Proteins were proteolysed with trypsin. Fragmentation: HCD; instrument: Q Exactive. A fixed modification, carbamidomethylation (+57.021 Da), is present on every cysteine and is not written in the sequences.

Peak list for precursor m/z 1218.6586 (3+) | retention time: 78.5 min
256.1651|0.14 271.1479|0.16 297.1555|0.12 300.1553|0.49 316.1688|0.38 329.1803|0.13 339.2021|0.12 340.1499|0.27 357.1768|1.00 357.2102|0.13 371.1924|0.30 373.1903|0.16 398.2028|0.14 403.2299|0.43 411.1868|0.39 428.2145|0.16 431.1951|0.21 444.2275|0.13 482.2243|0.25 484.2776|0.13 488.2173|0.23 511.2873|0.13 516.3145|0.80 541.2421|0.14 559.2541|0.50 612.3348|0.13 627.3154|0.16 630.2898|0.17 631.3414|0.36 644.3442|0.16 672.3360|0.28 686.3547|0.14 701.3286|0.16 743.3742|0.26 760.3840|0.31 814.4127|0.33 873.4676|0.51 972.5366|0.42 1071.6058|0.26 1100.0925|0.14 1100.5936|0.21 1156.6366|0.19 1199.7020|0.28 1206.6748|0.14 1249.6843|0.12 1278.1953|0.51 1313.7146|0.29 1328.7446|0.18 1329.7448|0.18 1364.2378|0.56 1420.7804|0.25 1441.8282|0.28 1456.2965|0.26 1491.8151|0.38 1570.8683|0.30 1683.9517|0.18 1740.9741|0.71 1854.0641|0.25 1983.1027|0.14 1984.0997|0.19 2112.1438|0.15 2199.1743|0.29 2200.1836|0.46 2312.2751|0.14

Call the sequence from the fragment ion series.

Neutral precursor mass: 3652.954 Da, from m/z 1218.6586 at charge 3+.

y series (read from the C-terminus; start 19.018, water plus a proton):
y? 403.2299: +384.2121 = a gap that this step does not resolve
y? 516.3145: +113.0846 = L/I
y? 631.3414: +115.0269 = D
y? 760.3840: +129.0426 = E
y? 873.4676: +113.0836 = L/I
y? 972.5366: +99.0690 = V
y? 1071.6058: +99.0692 = V
y? 1199.7020: +128.0962 = K
y? 1328.7446: +129.0426 = E
y? 1441.8282: +113.0836 = L/I
y? 1570.8683: +129.0401 = E
y? 1683.9517: +113.0834 = L/I
y? 1740.9741: +57.0224 = G
y? 1854.0641: +113.0900 = L/I
y? 1983.1027: +129.0386 = E
y? 2112.1438: +129.0411 = E
y? 2199.1743: +87.0305 = S
y? 2312.2751: +113.1008 = L/I
Remainder from the last y ion to MH+: 1341.69 = a gap that this step does not resolve

b ions: N-terminus first, starting mass one proton (1.007):
b? 316.1688: +315.1615 = a gap that this step does not resolve
b? 444.2275: +128.0587 = Q
b? 559.2541: +115.0266 = D
b? 672.3360: +113.0819 = L/I
b? 743.3742: +71.0382 = A
b? 814.4127: +71.0385 = A

From b 814.4127, y 2312.2751 and the neutral mass: 528.28 = a gap that this step does not resolve

The steps fix [315.1615]QDLAA[528.28]LSEELGLELEKVVLEDL[384.2121], where a mass stands for residues that they leave open. Mass does not tell L from I, so L stands for either.

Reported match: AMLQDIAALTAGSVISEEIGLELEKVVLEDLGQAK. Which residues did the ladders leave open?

315.1615 = AML (calculated 315.162)
528.28 = LTAGSV (calculated 528.291)
384.2121 = GQAK (calculated 384.212)
Calculated mass 3652.948 Da; observed 3652.954 Da.

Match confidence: confident, 99%
Annotated peaks:
IAA internal: 256.1651
DIA internal: 300.1553
b3+: 316.1688
y3-NH3+: 329.1803
LQD internal: 357.1768
DIAA internal: 371.1924
MLQ internal: 373.1903
y4+: 403.2299
QDIA internal: 428.2145
b4+: 444.2275
MLQD internal: 488.2173
y5+: 516.3145
b5-H2O+: 541.2421
b5+: 559.2541
y6+: 631.3414
a6+: 644.3442
b6+: 672.3360
b7+: 743.3742
y7+: 760.3840
b8+: 814.4127
y8+: 873.4676
y9+: 972.5366
y10+: 1071.6058
y20++: 1100.0925
y20++ M+1: 1100.5936
y21++: 1156.6366
y11+: 1199.7020
y23++: 1249.6843
y24++: 1278.1953
y25++: 1313.7146
y12+: 1328.7446
y12+ M+1: 1329.7448
y26++: 1364.2378
y27++: 1420.7804
y13+: 1441.8282
y28++: 1456.2965
y29++: 1491.8151
y14+: 1570.8683
y15+: 1683.9517
y16+: 1740.9741
y17+: 1854.0641
y18+: 1983.1027
y18+ M+1: 1984.0997
y19+: 2112.1438
y20+: 2199.1743
y20+ M+1: 2200.1836
y21+: 2312.2751